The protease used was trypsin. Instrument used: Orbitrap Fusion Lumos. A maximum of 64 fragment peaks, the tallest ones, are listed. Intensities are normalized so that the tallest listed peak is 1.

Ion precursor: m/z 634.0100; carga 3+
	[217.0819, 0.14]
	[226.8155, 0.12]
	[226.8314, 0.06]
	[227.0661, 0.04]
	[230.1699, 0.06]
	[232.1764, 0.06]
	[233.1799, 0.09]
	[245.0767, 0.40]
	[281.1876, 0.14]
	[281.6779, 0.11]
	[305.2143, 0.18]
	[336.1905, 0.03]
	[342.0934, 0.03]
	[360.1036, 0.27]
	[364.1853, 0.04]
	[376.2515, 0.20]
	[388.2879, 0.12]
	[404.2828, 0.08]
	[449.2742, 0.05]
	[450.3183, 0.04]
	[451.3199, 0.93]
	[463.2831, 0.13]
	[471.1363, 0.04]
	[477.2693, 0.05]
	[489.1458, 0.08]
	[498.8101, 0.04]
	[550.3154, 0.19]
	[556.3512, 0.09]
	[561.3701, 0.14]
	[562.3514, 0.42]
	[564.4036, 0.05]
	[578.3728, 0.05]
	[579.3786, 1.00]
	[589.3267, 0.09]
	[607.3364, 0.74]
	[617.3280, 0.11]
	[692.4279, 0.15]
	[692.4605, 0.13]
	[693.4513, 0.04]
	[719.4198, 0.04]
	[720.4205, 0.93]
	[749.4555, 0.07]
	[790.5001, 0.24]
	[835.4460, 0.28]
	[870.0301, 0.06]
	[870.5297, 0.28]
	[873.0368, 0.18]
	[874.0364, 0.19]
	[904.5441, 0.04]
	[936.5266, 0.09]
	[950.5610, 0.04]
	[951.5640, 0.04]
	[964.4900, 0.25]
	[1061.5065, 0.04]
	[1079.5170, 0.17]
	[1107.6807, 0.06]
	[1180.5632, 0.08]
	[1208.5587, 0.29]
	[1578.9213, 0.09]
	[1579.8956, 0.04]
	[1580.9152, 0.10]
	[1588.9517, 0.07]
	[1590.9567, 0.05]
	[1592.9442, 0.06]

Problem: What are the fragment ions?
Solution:
mz,ion
451.32,y(1)
579.38,y(2)
692.46,y(3)
936.53,y(5)
376.25,b(1)
463.28,b(2)
550.32,b(3)
607.34,b(4)
720.42,b(5)
835.45,b(6)
964.49,b(7)
1079.52,b(8)
1208.56,b(9)
561.37,y(2)-18
562.35,y(2)-17
281.68,y(2)-17^2
589.33,b(4)-18
1061.51,b(8)-18
692.43,a(5)
1180.56,a(9)
217.08,internal-N[Deamidated]E-28
227.07,internal-N[Deamidated]E-18
245.08,internal-N[Deamidated]E
342.09,internal-N[Deamidated]ED-18
360.10,internal-N[Deamidated]ED
489.15,internal-N[Deamidated]EDE
305.21,tag ion

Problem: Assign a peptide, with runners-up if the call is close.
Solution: [TMTpro]-ASSGLN[Deamidated]EDEIQK[TMTpro], 99%